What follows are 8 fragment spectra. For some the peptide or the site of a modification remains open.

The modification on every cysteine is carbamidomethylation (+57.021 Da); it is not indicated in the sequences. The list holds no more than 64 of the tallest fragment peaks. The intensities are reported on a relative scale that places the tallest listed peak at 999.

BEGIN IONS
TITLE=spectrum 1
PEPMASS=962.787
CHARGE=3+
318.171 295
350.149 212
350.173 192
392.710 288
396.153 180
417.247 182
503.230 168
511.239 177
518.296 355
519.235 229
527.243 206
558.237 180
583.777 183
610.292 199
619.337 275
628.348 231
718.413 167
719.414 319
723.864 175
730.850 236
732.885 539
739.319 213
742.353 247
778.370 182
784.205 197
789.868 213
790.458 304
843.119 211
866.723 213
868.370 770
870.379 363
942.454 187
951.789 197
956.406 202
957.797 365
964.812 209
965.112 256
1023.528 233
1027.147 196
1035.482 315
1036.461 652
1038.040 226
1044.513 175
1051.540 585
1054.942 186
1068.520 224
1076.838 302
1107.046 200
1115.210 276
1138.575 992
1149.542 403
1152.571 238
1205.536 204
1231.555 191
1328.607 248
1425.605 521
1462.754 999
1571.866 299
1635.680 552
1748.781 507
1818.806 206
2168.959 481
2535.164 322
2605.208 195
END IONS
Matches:
1. LPNPDN[Deamidated]SEPALCDPNLSFDAVTTVGNK	possible
2. LPN[Deamidated]PDNSEPALCDPNLSFDAVTTVGNK	possible
The fragments leave the site open.
Annotation (first sequence): y3 (318.171); y4 (417.247); y5 (518.296); y6 (619.337); y7 (718.413); b7 (739.319); b8 (868.370); b10 (1036.461); y10 (1051.540); y11 (1138.575); b11 (1149.542); y14 (1462.754); b15 (1635.680); b16 (1748.781); b17-NH3 (1818.806); b20 (2168.959)

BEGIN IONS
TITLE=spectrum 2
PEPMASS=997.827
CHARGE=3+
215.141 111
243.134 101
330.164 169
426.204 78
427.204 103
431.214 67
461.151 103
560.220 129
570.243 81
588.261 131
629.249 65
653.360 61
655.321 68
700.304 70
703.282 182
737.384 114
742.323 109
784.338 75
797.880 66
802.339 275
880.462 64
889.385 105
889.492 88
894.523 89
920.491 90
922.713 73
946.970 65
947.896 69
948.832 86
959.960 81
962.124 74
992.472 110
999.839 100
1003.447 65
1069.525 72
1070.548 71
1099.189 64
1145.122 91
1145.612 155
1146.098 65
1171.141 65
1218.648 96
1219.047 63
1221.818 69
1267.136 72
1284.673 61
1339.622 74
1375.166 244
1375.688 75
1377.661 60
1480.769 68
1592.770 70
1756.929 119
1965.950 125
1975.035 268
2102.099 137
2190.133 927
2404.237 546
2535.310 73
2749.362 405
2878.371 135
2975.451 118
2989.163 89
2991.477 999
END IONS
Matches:
1. LESEEDVSQAFLEAVAEEKPHVKPYF	probable
Annotation: a2 (215.141); b2 (243.134); b3 (330.164); y3 (426.204); int(SEED) (461.151); b5-H2O (570.243); b5 (588.261); y5 (653.360); b6 (703.282); b7-H2O (784.338); b7 (802.339); b8 (889.385); y20++ (1145.122); y22++ (1267.136); y24++ (1375.166); y15 (1756.929); y17 (1975.035); y19 (2190.133); y21 (2404.237); y24 (2749.362); y25 (2878.371); precursor (2991.477)

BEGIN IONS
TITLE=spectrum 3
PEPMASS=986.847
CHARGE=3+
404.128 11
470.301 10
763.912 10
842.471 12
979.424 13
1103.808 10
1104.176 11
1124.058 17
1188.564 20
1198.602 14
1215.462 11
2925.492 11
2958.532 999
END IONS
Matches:
1. IIDKLEEDINSSMTNSTAASRPPVTLR	possible
Annotation: b4 (470.301); y21++ (1124.058); y22++ (1188.564); precursor (2958.532)

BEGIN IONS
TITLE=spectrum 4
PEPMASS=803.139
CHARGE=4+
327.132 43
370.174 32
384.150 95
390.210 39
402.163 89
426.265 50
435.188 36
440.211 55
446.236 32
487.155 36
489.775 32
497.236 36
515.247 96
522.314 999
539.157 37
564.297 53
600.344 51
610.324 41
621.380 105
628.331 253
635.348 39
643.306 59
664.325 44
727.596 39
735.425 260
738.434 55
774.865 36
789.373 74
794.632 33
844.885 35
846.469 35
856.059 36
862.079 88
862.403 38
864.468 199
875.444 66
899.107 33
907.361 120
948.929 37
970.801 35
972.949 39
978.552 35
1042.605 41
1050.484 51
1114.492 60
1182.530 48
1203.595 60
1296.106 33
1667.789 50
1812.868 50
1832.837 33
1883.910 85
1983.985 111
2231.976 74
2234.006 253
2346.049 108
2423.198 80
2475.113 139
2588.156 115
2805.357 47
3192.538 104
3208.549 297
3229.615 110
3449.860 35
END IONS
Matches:
1. IN[Deamidated]GTQICPNDLVAFHDFSSDLENVPHLR	likely
2. INGTQ[Deamidated]ICPNDLVAFHDFSSDLENVPHLR	unlikely
The fragments leave the site open.
Annotation (first sequence): int(PND) (327.132); int(N[Deamidated]GTQ) (402.163); int(PNDL) (440.211); b5-H2O (497.236); b5 (515.247); y4 (522.314); b6-H2O (610.324); y5 (621.380); b6 (628.331); y6 (735.425); y27++++ (774.865); y7 (864.468); y23+++ (899.107); b19-H2O++ (1050.484); b10 (1114.492); y15 (1812.868); y16 (1883.910); b22 (2475.113); y24-H2O (2805.357)

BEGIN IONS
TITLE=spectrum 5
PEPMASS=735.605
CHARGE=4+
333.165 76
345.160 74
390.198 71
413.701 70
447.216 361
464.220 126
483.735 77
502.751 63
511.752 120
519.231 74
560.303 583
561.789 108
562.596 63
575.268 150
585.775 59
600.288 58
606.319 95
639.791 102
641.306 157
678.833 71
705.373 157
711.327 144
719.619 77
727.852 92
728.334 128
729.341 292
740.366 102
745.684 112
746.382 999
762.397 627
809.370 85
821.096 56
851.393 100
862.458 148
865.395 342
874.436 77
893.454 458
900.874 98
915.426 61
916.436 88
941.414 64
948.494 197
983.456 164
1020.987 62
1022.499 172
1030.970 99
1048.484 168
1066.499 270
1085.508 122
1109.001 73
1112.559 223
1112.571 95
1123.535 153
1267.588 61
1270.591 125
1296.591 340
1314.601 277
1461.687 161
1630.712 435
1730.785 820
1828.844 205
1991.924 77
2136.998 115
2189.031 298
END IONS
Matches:
1. HPQPPPYGHCVTDSGVVYSVGMQWLK	probable
Annotation: b3-H2O (345.160); y5 (705.373); b21+++ (745.684); y6 (762.397); b16++ (865.395); b8 (874.436); y8 (948.494); b19-H2O++ (1030.970); b21-H2O++ (1109.001); b11 (1270.591); b15 (1630.712); b17 (1828.844); b18 (1991.924)

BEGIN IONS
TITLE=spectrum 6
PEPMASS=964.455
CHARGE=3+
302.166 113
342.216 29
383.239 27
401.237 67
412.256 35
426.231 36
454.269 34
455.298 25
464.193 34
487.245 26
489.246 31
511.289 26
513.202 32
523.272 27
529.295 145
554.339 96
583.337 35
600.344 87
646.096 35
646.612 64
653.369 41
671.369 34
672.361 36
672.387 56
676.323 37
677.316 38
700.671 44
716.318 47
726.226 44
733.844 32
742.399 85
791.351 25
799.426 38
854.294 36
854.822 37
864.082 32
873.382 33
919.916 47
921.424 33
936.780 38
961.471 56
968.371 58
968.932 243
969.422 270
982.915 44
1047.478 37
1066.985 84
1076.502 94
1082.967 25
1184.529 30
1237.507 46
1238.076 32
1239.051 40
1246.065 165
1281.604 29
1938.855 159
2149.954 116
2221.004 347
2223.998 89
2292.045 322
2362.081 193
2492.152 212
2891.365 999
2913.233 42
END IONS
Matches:
1. TSIVQAAAGGVPGGGSN[Deamidated]N[Deamidated]GKTPVCHQCHK	probable
Annotation: b3 (302.166); b4 (401.237); int(IVQA) (412.256); b5-H2O (511.289); b5 (529.295); b6 (600.344); b7-H2O (653.369); b7 (671.369); y11++ (676.323); y12++ (733.844); b8 (742.399); y13++ (791.351); b9 (799.426); y18++ (968.932); y21-NH3++ (1066.985); y25++ (1246.065); y21 (2149.954); y22 (2221.004); y23 (2292.045); precursor (2891.365)

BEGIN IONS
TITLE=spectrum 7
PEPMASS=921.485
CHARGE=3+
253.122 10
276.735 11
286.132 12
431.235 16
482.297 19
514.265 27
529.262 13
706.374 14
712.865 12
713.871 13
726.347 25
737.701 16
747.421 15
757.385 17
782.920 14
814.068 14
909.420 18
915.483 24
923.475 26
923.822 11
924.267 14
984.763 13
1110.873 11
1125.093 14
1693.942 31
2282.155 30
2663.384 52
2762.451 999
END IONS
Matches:
1. VPTAIHQLYLDSNKIETIPN[Deamidated]GYFK	likely
Annotation: b5 (482.297); y4 (514.265); y12++ (712.865); y6 (726.347); b7 (747.421); precursor-H2O+++ (915.483); b20++ (1125.093); b15 (1693.942); y23 (2663.384); precursor (2762.451)

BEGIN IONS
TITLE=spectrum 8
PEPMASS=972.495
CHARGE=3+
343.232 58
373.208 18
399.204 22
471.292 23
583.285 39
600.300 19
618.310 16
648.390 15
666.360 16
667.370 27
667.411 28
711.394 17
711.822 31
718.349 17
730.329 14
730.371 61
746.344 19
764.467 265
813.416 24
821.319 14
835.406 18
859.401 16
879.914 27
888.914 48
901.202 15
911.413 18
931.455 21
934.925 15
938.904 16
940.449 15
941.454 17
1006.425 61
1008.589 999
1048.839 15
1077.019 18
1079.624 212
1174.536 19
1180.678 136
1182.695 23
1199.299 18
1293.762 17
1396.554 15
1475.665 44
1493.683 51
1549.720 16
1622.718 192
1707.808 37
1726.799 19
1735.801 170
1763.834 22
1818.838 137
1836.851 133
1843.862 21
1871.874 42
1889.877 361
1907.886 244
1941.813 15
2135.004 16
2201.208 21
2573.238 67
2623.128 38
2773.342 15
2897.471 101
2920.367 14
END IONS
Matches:
1. GKN[Deamidated]GGPAYEMPAFTAELTAPFPPVGAPVK	probable
Annotation: y3 (343.232); y5 (471.292); b7 (583.285); y7 (667.411); b14++ (711.822); a8 (718.349); b8 (746.344); y8 (764.467); b17-H2O++ (859.401); b10 (1006.425); y10 (1008.589); y11 (1079.624); b12 (1174.536); y12 (1180.678); y13 (1293.762); b15-H2O (1475.665); b15 (1493.683); b16 (1622.718); a17 (1707.808); b17 (1735.801); b18-H2O (1818.838); b18 (1836.851); b19-H2O (1889.877); b19 (1907.886); b21-NH3 (2135.004); b26 (2573.238)

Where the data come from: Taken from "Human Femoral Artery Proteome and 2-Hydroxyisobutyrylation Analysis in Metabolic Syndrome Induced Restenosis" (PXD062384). organism=Homo sapiens. The study examines how metabolic syndrome relates to restenosis after stenting in peripheral arterial disease, profiling the proteome and lysine 2-hydroxyisobutyrylation (Khib) in human femoral artery tissue. Whole-proteome and Khib-modified peptide analyses were performed on restenotic vessels from patients with and without metabolic syndrome. The digest was prepared with trypsin. The instrument used was timsTOF Pro. Fragment peaks have been charge-reduced to 1+ wherever their charge could be determined.